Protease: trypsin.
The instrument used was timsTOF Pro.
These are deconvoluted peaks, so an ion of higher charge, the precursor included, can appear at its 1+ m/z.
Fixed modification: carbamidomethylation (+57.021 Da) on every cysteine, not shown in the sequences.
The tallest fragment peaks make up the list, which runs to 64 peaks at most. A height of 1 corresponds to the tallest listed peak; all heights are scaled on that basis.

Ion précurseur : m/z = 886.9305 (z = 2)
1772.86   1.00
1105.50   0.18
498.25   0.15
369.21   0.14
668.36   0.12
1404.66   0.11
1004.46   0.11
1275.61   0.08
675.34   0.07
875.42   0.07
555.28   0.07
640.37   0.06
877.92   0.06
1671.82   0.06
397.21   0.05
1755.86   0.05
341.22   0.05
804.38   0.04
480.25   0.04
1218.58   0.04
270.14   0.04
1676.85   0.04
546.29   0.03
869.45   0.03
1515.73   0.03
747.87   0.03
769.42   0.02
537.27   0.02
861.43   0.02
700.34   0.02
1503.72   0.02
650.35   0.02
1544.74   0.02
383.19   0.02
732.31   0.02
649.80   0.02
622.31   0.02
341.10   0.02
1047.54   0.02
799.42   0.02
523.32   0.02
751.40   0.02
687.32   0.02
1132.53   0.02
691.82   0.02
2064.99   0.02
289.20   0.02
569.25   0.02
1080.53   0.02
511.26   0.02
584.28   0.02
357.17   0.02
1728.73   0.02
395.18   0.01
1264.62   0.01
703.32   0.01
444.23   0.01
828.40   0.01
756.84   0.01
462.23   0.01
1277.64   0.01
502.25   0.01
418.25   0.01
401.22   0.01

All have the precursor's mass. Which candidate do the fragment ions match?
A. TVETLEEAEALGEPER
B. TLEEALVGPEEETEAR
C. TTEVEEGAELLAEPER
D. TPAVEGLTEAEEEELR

The answer is D.

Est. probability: 0.99
Explained peaks:
b3: 270.14
b4: 369.21
internal PAVE: 397.21
b5-H2O: 480.25
b5: 498.25
b6-H2O: 537.27
y4: 546.29
b6: 555.28
a7: 640.37
b7-H2O: 650.35
b7: 668.36
y5: 675.34
b8-H2O: 751.40
b8: 769.42
y6: 804.38
y7: 875.42
parent-H2O^2+: 877.92
y8: 1004.46
b11-H2O: 1080.53
y9: 1105.50
y10: 1218.58
y11: 1275.61
y12: 1404.66
y13: 1503.72
y15: 1671.82
parent: 1772.86